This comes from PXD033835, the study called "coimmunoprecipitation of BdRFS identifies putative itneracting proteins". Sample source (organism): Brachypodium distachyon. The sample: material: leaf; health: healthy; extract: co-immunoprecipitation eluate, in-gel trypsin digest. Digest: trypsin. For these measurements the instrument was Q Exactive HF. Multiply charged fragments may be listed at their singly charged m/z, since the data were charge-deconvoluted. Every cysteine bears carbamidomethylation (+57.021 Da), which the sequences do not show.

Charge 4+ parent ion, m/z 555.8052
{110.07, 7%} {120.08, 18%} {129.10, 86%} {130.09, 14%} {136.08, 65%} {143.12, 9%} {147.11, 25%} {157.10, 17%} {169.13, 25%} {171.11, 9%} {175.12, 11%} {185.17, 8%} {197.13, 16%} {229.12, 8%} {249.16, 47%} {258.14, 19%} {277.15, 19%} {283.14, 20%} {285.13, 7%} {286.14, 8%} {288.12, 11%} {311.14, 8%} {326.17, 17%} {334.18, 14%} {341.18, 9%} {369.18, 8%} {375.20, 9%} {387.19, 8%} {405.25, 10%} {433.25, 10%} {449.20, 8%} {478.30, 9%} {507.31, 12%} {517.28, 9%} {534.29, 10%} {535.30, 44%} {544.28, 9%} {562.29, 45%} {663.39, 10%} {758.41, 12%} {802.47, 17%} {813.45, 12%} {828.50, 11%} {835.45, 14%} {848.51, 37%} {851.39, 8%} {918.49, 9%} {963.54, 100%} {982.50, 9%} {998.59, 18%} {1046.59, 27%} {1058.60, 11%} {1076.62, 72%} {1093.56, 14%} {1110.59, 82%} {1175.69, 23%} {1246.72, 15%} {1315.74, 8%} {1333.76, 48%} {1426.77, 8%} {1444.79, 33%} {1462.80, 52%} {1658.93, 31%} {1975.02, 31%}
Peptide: LYGVEPVESAVLN(deam)GKKPGPHK 0.99
Chemical formula: C101H162N26O30
Mass error: -1.5 ppm
Bonds covered: 14 of 20
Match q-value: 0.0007
Taxon: Brachypodium distachyon
Fragment annotation:
110.07  imm. H
129.10  y1-H2O
130.09  y1-NH3
136.08  imm. Y
143.12  internal AV-CO
147.11  y1
157.10  internal GV
169.13  internal PV-CO
171.11  internal AV
197.13  internal PV
229.12  internal VE
249.16  a2
258.14  internal SAV
277.15  b2
286.14  internal GVE
288.12  internal ESA
326.17  internal VEP
334.18  b3
387.19  internal VESA
405.25  a4
433.25  b4
449.20  internal YGVE
534.29  a5
535.30  y5
544.28  b5-H2O
562.29  b5
663.39  y6
758.41  b7
848.51  y8
963.54  y9
1076.62  y10
1175.69  y11
1246.72  y12
1315.74  y13-H2O
1333.76  y13
1444.79  y14-H2O
1462.80  y14
1658.93  y16